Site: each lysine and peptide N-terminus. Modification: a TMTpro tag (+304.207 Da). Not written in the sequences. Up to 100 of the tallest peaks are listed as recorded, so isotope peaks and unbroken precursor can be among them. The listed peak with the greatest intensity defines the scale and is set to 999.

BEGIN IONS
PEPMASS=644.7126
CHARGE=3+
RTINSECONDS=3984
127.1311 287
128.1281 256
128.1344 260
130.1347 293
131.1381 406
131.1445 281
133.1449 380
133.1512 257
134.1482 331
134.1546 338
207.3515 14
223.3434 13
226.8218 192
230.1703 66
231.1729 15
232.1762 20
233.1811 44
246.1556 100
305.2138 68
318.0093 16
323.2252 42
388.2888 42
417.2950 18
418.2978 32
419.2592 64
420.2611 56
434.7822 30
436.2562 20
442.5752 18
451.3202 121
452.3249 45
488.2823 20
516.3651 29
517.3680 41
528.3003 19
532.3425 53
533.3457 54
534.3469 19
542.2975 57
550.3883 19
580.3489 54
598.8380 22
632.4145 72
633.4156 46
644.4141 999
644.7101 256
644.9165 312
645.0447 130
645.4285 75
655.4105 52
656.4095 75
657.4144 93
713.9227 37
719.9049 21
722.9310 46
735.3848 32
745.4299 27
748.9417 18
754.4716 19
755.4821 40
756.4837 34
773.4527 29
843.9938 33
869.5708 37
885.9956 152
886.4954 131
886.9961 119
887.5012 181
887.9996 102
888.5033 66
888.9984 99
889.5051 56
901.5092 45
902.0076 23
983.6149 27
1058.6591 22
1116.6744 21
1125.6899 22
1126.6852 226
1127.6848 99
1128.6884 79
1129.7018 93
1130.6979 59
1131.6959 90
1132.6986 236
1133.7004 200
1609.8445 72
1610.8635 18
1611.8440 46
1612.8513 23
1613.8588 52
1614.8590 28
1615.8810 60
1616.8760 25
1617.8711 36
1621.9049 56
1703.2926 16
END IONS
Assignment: MKYQLTALEAR (0.90)
Mods: only the fixed ones
Molecular formula: C74[13C]14H148N18[15N]4O23S
Theoretical neutral mass: 1931.1159 Da
Intensity explained: 42%
Bonds covered: 6 of 10
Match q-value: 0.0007
Measured neutral mass: 1931.116 Da
Explained peaks: 246.1556 [y2]; 488.2823 [y4]; 773.4527 [y7]; 901.5092 [y8]; 748.9417 [y10++]; 436.2562 [b1]; 434.7822 [b2++]; 580.3489 [b4++]; 722.9310 [b7++]; 843.9938 [b9++]; 542.2975 [y5-NH3]; 713.9227 [b7-H2O++]; 644.7101 [parent+++]; 305.2138 [whole tag]; 127.1311 [reporter ion]; 128.1281 [reporter ion]; 128.1344 [reporter ion]; 130.1347 [reporter ion]; 131.1381 [reporter ion]; 131.1445 [reporter ion]; 133.1449 [reporter ion]; 133.1512 [reporter ion]; 134.1482 [reporter ion]; 134.1546 [reporter ion]; 645.0447 [parent+++ M+1]

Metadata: Protease used: trypsin. The mass spectrometer was Orbitrap Fusion Lumos.